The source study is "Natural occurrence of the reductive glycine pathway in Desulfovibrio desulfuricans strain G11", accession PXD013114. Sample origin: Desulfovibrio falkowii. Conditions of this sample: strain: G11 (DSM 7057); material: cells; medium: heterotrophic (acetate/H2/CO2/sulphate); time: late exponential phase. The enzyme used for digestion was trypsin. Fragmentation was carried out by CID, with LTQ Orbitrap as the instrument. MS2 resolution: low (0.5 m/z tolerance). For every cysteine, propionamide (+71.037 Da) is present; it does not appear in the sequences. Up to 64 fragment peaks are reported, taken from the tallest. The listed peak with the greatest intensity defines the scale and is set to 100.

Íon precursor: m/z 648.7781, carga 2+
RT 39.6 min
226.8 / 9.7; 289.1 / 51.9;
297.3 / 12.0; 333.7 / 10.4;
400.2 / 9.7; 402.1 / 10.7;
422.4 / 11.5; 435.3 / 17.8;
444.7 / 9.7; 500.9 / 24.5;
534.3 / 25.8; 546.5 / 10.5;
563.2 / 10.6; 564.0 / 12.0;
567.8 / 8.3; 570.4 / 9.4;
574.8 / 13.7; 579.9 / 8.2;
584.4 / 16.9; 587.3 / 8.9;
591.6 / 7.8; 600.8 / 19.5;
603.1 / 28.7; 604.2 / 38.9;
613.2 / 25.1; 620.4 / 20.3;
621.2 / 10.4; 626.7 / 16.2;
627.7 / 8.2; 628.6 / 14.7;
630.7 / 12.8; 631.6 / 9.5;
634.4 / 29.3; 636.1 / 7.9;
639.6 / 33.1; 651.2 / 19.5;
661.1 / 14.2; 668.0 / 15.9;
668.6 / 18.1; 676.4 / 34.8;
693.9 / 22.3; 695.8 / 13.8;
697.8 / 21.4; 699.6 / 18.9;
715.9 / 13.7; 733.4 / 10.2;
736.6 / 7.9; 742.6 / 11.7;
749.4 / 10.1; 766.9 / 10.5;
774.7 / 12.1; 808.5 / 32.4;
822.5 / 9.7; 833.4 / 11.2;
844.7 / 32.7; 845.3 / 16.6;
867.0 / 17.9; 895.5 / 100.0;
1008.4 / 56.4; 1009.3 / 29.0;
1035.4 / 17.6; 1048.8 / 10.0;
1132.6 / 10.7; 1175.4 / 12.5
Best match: NCISNMQMER
Confidence: 99%
Modifications: only the fixed ones; Share of listed intensity explained: 33%; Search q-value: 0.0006; Residues the ladder does not order: M8-R10
What each peak is:
m/z 289.1: b2
m/z 402.1: b3
m/z 435.3: y3
m/z 563.2: y4
m/z 591.6: y9++
m/z 603.1: b5
m/z 639.6: precursor-H2O++
m/z 808.5: y6
m/z 845.3: b7-NH3
m/z 895.5: y7
m/z 1008.4: y8
m/z 1009.3: y8 iso1